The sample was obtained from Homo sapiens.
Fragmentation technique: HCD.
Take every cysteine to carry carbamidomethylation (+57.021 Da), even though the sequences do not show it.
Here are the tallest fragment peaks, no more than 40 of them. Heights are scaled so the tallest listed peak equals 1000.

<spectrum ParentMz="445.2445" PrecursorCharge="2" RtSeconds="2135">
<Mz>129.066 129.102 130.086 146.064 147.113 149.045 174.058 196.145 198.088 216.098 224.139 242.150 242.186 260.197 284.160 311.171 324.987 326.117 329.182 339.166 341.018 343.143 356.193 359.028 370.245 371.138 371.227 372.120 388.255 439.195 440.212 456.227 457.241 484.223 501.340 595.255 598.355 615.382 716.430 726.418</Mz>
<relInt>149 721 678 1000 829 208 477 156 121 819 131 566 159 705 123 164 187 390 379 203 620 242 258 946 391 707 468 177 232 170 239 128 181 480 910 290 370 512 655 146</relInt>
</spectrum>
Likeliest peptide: (ac)-MTNLQIK
P(correct): 90%
Not ruled out: (ac)-MTNLQLK, probability 5%
Mods: acetylation on the N-terminus
Molecular formula: C38H68N10O12S
Monoisotopic mass: 888.4739 Da
Measured neutral mass: 888.474 Da
Residues whose order the peaks leave open: none
Marked peaks, taking the likeliest candidate: 147.113 -> y1; 260.197 -> y2; 388.255 -> y3; 501.340 -> y4; 615.382 -> y5; 716.430 -> y6; 174.058 -> b1; 129.102 -> y1-H2O; 130.086 -> y1-NH3; 242.186 -> y2-H2O; 370.245 -> y3-H2O; 371.227 -> y3-NH3; 598.355 -> y5-NH3; 371.138 -> b3-H2O; 372.120 -> b3-NH3; 484.223 -> b4-H2O; 146.064 -> a1; 198.088 -> int. TN-H2O; 216.098 -> int. TN; 242.150 -> int. LQ; 311.171 -> int. TNL-H2O; 329.182 -> int. TNL; 356.193 -> int. NLQ; 457.241 -> int. TNLQ